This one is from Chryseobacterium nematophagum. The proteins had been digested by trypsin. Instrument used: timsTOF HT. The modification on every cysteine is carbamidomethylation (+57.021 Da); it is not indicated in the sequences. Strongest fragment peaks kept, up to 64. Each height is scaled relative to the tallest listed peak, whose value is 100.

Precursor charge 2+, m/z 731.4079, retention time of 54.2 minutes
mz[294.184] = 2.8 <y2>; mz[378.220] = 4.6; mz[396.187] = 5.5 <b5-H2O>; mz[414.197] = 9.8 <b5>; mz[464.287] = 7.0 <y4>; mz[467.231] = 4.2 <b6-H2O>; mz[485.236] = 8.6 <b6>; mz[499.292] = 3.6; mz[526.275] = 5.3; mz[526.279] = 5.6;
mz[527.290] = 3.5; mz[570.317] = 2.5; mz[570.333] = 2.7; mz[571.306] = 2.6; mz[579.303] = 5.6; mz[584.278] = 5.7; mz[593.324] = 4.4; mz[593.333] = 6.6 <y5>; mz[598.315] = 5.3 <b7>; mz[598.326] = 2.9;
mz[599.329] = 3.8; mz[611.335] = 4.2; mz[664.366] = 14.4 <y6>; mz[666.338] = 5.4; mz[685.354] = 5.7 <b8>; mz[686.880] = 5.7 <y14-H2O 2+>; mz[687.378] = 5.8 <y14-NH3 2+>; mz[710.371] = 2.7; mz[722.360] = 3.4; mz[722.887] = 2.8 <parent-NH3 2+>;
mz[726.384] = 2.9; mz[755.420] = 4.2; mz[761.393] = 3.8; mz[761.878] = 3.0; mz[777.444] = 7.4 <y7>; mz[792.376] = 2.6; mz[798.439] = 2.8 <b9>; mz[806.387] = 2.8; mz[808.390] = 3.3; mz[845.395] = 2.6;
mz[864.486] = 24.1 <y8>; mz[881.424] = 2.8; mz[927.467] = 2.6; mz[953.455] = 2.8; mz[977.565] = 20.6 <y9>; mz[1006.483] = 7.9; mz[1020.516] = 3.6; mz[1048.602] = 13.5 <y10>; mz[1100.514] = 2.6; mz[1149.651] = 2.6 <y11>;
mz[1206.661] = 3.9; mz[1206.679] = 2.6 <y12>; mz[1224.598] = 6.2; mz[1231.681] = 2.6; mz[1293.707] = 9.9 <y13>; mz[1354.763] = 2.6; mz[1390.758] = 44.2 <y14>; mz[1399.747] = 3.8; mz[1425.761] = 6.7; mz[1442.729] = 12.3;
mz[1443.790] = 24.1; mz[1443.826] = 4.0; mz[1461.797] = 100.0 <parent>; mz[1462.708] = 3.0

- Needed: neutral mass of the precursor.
  1460.801 Da, which is the difference m/z − 1.00728 multiplied by 2.

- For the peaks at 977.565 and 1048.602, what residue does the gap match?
  The two peaks differ by 71.037; this matches alanine (A), residue mass 71.037.

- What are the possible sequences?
  1. APSGTAISIAEGIFK | 99%

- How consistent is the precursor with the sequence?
  Theoretical m/z 731.4010; mass error +9.4 ppm.

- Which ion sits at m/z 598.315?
  That peak, m/z 598.315, is b7: the first 7 residues (APSGTAI), charge 1+.